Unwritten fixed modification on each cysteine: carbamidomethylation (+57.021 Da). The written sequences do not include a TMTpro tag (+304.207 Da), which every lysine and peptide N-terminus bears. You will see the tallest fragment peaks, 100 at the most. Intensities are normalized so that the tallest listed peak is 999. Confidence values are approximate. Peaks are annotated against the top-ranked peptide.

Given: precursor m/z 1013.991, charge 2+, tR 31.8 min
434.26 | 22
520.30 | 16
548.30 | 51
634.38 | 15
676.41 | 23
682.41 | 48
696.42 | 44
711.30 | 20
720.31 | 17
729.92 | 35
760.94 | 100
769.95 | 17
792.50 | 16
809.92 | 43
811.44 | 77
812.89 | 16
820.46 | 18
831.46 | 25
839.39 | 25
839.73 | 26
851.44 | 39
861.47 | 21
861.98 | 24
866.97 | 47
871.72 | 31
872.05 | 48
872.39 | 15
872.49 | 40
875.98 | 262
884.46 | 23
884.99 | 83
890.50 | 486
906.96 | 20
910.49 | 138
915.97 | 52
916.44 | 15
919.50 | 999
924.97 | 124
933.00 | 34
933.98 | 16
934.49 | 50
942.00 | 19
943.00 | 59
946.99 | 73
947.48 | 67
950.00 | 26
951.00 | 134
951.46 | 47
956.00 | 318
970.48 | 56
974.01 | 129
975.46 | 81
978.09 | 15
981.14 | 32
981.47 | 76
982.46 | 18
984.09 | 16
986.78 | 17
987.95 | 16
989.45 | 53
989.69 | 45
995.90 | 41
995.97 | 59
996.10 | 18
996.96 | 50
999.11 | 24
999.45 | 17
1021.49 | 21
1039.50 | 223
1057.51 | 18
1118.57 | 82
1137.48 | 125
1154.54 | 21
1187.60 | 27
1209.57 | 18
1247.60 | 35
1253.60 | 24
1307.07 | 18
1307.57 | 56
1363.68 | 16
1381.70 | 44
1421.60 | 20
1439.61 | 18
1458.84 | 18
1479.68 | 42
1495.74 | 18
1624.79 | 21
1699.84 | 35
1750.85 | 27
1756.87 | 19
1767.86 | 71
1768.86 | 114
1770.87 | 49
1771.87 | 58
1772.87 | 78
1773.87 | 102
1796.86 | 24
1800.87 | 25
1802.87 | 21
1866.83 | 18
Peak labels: b5 (890.50); b10-H3PO4 2+ (875.98); y6 (1137.48); b10 2+ (924.97); b8-H3PO4 2+ (760.94); y5 (970.48); b10-H2O 2+ (915.97); b7-H3PO4 2+ (696.42); b8 2+ (809.92); b5-H2O (872.49); b9-H2O 2+ (851.44); y8-H3PO4 (1253.60); b3 (676.41); y7-H3PO4 (1154.54); b2 (520.30)
Best match: QSRVDS[Phospho]KETEC [confident]
Modified residues: phosphorylation on S6; Chemical formula: C67[13C]14H138N19[15N]4O32PS; Calculated monoisotopic mass: 2025.9688 Da; Bonds covered: 6 of 10; Protein match: Disintegrin and metalloproteinase domain-containing protein 17 (Adam17, Q9Z0F8); Position in protein: 817-827; Protein's organism: Mus musculus; Observed mass: 2025.967 Da; Residues whose order the peaks leave open: Q1-S2, V4-D5, K7-E8, T9-E10

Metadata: Taxonomy: Mus musculus. Experimental condition: material: bone marrow-derived macrophages. Digested with trypsin. Note that the data were acquired on Orbitrap Eclipse with CID fragmentation.